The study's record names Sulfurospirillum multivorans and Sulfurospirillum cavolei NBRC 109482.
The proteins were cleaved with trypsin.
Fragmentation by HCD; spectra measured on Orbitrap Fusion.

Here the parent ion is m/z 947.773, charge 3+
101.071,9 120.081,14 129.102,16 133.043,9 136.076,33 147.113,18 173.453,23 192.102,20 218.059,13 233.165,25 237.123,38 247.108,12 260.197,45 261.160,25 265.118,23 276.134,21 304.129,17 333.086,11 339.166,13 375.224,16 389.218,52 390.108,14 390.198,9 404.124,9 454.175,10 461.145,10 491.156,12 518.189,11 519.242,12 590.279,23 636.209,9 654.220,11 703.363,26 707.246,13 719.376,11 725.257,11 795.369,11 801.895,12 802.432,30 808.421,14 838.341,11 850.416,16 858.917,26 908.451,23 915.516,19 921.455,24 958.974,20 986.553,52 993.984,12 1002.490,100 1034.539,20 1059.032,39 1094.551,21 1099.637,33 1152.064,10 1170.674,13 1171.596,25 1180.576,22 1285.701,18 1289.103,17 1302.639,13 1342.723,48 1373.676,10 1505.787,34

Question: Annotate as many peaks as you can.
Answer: 147.113 y1 +K | 260.197 y2 +L | 375.224 y3 +D | 719.376 y6 +C[+57.0215]AL | 850.416 y7 +M | 921.455 y8 +A | 1034.539 y9 +L | 1171.596 y10 +H | 1302.639 y11 +M | 1373.676 y12 +A | 801.895 y15²⁺ +GTA | 858.917 y16²⁺ +N | 908.451 y17²⁺ +V | 958.974 y18²⁺ +T | 1002.490 y19²⁺ +S | 1059.032 y20²⁺ +I | 1094.551 y21²⁺ +A | 1152.064 y22²⁺ +D | 1180.576 y23²⁺ +G | 1289.103 y25²⁺ +GC[+57.0215] | 265.118 b2 +YT | 654.220 b6 | 725.257 b7 +A | 838.341 b8 +I | 129.102 y1-H2O | 993.984 y19-NH3²⁺ | 247.108 b2-H2O | 304.129 b3-H2O | 636.209 b6-H2O | 707.246 b7-H2O | 237.123 a2 | 218.059 internal GC[+57.0215] | 333.086 internal C[+57.0215]GD | 390.108 internal GC[+57.0215]GD | 404.124 internal C[+57.0215]GDA | 133.043 immonium C(cam) | 136.076 immonium Y

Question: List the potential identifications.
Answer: YTGC[+57.0215]GDAISTVNGTAAMHLAMC[+57.0215]ALDLK
Confidence in the match: 0.99

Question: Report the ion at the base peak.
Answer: m/z 1002.490, ion y19²⁺, the last 19 residues (STVNGTAAMHLAMCALDLK), charge 2+.

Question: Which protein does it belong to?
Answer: 3-amino-5-hydroxybenzoic acid synthase family protein (SMUL_1930, A0AA86E021, Sulfurospirillum multivorans), residues 41 to 67.

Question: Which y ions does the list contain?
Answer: y1, y2, y3, y6, y7, y8, y9, y10, y11, y12, y15, y16, y17, y18, y19, y20, y21, y22, y23 and y25.

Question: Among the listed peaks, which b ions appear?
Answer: b2, b6, b7 and b8.